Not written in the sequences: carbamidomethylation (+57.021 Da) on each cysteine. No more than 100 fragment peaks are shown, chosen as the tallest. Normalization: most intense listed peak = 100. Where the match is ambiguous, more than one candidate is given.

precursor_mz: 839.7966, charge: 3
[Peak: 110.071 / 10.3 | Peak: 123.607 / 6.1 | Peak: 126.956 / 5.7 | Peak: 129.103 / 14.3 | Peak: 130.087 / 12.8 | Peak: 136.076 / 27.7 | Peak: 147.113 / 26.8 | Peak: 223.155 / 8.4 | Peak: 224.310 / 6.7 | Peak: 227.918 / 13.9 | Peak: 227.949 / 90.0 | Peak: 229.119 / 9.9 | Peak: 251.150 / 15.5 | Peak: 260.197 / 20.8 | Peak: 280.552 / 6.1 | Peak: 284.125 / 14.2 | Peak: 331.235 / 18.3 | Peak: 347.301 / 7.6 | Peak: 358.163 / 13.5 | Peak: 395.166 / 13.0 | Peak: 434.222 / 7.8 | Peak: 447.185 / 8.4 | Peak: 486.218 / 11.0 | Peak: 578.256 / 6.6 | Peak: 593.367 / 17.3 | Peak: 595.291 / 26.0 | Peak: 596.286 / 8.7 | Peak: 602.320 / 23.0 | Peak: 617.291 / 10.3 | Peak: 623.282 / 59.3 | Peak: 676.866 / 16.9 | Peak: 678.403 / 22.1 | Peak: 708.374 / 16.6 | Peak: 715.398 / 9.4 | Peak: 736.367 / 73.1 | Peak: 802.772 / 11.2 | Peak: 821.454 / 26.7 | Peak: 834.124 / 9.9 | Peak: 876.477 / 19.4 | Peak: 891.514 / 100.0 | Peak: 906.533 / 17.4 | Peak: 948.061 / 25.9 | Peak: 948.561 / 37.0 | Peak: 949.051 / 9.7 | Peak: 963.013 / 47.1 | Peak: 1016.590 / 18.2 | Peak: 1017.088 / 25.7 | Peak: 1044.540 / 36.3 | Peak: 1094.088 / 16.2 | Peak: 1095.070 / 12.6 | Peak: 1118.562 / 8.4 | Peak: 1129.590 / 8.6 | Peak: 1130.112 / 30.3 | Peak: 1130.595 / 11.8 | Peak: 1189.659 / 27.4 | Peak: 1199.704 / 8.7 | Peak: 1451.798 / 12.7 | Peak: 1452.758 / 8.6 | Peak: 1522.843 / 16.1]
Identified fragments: [(147.113, "y1"), (260.197, "y2"), (331.235, "y3"), (593.367, "y5"), (876.477, "y8"), (1199.704, "y11"), (678.403, "y12++"), (891.514, "y16++"), (948.061, "y17++"), (1016.590, "y18++"), (229.119, "b2"), (358.163, "b3"), (486.218, "b4"), (623.282, "b5"), (736.367, "b6"), (708.374, "b12++"), (821.454, "b14++"), (963.013, "b17++"), (1044.540, "b18++"), (1094.088, "b19++"), (1129.590, "b20++"), (129.103, "y1-H2O"), (130.087, "y1-NH3"), (834.124, "prec-NH3+++"), (223.155, "int(HL-CO)"), (251.150, "int(HL)"), (284.125, "int(PAD)"), (395.166, "int(EQH)"), (447.185, "int(PADY)"), (617.291, "int(PADYVA)"), (110.071, "immonium H"), (136.076, "immonium Y"), (948.561, "y17++ isotope"), (1017.088, "y18++ isotope")]
Candidates, best first:
1. IDEQHLPTLDRPIIPADYVAIK (prob. 99%)
PTMs: none
Chemical formula: C115H185N29O34
Calculated monoisotopic mass: 2516.3639 Da
Mass error: +1.6 ppm
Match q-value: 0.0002
From protein: Carbamoyl-phosphate synthase [ammonia], mitochondrial (CPS1, A0A0P6J923)
Taxon: Heterocephalus glaber
Measured neutral mass: 2516.368 Da
Order not fixed by the main ion series: I1-D2, P7-D10, P15-D17

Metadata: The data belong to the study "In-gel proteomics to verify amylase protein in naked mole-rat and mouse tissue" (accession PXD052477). Organisms in this study: Mus musculus and Heterocephalus glaber. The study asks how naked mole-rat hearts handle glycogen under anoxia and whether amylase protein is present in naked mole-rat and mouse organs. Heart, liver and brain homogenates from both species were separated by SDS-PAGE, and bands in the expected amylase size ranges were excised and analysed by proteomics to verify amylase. Experimental condition: extract: in-gel tryptic digest. Enzyme used for proteolysis: trypsin. Note that the data were acquired on Orbitrap Exploris 480 with HCD fragmentation.